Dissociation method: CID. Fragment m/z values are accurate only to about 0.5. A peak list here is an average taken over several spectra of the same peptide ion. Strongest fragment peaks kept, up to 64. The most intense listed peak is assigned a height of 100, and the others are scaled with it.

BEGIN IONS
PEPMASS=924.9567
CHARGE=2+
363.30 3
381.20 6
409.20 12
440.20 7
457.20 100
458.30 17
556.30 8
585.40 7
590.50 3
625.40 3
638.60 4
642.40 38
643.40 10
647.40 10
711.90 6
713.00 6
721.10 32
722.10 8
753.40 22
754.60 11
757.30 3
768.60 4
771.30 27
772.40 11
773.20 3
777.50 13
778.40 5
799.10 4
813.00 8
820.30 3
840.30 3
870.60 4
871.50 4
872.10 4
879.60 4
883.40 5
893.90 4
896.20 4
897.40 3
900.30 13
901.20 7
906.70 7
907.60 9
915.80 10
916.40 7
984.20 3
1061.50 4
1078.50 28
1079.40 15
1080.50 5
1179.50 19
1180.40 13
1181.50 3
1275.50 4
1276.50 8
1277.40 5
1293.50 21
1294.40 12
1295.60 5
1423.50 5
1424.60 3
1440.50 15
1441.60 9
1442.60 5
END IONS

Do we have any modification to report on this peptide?
Yes, list cyclisation to pyroglutamate on Q1 and carbamidomethylation on C9.

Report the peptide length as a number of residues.
The peptide is 16 residues long.

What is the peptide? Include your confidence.
Q[Gln->pyro-Glu]LAIFNTFC[Carbamidomethyl]EGKPGQR
Certainty: 99%

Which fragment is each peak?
[(457.20, "y4+"), (642.40, "y6+"), (721.10, "y12++"), (1078.50, "y9+ or b9+"), (771.30, "y7+ or b7+"), (753.40, "y7-H2O+ or b7-H2O+"), (1293.50, "y11+"), (1179.50, "y10+"), (458.30, "y4+ isotope"), (1440.50, "y12+"), (777.50, "y13++"), (1180.40, "y10+ isotope"), (1294.40, "y11+ isotope"), (409.20, "b4+"), (915.80, "p-H2O++"), (643.40, "y6+ isotope"), (647.40, "y11++"), (1441.60, "y12+ isotope"), (813.00, "y14++"), (556.30, "b5+"), (1276.50, "y11-NH3+"), (585.40, "y5+"), (440.20, "y4-NH3+"), (381.20, "a4+"), (1277.40, "y11-NH3+ isotope"), (1423.50, "y12-NH3+"), (1275.50, "y11-H2O+"), (1424.60, "y12-NH3+ isotope")]

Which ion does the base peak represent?
m/z 457.20 is y4+: the last 4 residues (PGQR), charge 1+.

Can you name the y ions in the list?
y4, y5, y6, y10, y11, y12, y13 and y14.

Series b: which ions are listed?
b4 and b5.